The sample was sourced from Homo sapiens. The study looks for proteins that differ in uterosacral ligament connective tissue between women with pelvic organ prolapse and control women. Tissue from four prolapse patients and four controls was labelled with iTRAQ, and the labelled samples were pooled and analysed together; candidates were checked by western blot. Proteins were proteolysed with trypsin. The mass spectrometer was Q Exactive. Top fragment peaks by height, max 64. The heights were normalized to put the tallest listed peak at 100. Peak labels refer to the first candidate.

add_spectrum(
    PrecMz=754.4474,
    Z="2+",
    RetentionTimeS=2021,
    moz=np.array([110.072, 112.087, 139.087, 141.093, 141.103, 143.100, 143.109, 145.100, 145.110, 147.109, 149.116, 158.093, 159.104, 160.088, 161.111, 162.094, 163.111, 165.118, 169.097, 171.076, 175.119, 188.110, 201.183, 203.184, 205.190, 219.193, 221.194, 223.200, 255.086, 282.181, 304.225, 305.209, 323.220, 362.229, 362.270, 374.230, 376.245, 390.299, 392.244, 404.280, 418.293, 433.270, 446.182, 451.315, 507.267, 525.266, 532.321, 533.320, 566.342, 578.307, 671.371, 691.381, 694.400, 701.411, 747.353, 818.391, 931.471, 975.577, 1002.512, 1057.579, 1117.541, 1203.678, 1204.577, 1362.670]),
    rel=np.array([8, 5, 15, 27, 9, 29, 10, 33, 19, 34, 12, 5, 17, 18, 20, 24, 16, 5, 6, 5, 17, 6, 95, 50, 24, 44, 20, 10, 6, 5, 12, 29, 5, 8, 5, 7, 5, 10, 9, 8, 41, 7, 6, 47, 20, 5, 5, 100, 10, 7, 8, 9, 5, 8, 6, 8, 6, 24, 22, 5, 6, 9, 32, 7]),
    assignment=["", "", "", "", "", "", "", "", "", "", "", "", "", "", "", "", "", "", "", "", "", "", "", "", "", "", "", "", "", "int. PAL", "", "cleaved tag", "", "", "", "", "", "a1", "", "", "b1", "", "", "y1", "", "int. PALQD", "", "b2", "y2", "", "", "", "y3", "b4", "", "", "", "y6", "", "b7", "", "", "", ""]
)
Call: [+304.2054]-LDPALQDK[+304.2054] [99%]
Modifications: an iTRAQ 8-plex tag on the N-terminus and an iTRAQ 8-plex tag on K8
Monoisotopic mass: 1506.8867 Da
Precursor mass error: -4.3 ppm
Matched intensity: 26%
Bond coverage: 6 of 7
Source protein: Golgi apparatus protein 1 (GLG1, Q92896)
Residues: 631-638
Protein's organism: Homo sapiens
Measured neutral mass: 1506.880 Da